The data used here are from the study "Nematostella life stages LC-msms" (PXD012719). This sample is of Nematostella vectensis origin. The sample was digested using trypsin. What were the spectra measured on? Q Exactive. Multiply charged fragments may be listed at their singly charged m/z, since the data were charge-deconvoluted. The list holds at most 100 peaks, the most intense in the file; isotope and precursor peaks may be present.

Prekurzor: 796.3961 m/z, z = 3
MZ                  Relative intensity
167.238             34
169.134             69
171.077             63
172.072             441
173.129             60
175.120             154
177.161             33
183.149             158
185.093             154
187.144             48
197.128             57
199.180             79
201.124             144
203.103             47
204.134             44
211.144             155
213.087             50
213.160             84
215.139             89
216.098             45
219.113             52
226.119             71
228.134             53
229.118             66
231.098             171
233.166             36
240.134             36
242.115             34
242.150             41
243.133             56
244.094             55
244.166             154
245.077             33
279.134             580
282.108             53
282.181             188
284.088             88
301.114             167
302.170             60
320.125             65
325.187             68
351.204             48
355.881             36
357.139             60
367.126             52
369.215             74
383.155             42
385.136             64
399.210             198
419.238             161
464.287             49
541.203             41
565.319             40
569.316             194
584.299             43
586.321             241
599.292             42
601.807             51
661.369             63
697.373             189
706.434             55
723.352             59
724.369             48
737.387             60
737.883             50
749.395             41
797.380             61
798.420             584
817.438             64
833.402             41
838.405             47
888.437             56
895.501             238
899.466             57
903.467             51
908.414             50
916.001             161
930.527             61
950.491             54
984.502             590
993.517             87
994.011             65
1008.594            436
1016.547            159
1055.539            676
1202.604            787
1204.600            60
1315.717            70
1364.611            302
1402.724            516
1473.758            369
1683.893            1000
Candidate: GNETSTNPIASIFAWTQGLSHR
ID confidence: near certain, 99%
Not ruled out: none close
Modifications: none; Formula: C104H159N31O34; Theoretical neutral mass: 2386.1666 Da; Error: -0.0 ppm; Bonds covered: 15 of 21; Protein match: Isocitrate dehydrogenase [NADP] (NEMVEDRAFT_v1g205753, A7S2F7); Position in protein: 304-325; Protein's organism: Nematostella vectensis; Measured neutral mass: 2386.166 Da; Order not shown by the fragments: G1-N2, S5-T6, P8-I9, S11-I12, G18-L19, S20-H21
Identified fragments:
b2 172.072
internal-SI-CO 173.129
y1 175.120
internal-PI-CO 183.149
internal-SI 201.124
internal-ET-CO 203.103
internal-PI 211.144
internal-ET-H2O 213.087
internal-TN 216.098
internal-FA 219.113
internal-ET 231.098
internal-NE 244.094
internal-PIA 282.181
b3-NH3 284.088
b3 301.114
internal-NPI 325.187
internal-PIAS 369.215
b4-NH3 385.136
y3 399.210
y5 569.316
y10²⁺ 601.807
y6 697.373
y13²⁺ 737.387
y13²⁺+i 737.883
y7 798.420
y16²⁺ 899.466
y8 984.502
y18²⁺ 993.517
y18²⁺+i 994.011
y9 1055.539
y10 1202.604
y12 1402.724
y13 1473.758
y15 1683.893